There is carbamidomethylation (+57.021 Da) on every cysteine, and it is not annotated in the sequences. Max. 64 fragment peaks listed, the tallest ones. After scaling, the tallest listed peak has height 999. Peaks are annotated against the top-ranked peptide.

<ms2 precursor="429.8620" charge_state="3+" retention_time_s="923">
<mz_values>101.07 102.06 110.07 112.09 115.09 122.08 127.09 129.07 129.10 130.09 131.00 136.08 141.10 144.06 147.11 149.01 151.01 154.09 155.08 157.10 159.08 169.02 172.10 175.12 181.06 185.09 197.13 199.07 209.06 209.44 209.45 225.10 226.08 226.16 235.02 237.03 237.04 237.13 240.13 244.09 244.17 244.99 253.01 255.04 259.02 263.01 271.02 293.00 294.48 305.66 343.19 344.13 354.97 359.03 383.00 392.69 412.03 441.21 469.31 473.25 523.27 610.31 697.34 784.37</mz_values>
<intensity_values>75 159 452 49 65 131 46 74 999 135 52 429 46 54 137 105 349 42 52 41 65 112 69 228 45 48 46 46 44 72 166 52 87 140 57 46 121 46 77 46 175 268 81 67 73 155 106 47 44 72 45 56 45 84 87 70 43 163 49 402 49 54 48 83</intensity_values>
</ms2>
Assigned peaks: a1 at 102.06; imm(H) at 110.07; imm(R-NH3) at 112.09; imm(Y) at 136.08; y1 at 175.12; b2-H2O at 226.08; y4++ at 237.13; b2 at 244.09; y8+++ at 294.48; y5++ at 305.66; y7++ at 392.69; y8++ at 441.21; y4 at 473.25; y5 at 610.31; y6 at 697.34; y7 at 784.37
Interpretation: ENYPSSHPNSR - very strong
Theoretical neutral mass: 1286.5640 Da
Precursor mass error: +0.2 ppm
Explained intensity: 33%
Cleavages seen: 7 of 10
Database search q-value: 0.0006
Residues the ladder does not order: E1-N2, P8-S10

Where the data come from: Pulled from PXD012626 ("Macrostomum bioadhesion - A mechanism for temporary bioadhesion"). Taxon: Macrostomum lignano. Sample conditions: strain: DV1. Proteolysis: trypsin. Mass spectrometer Q Exactive, fragmentation HCD.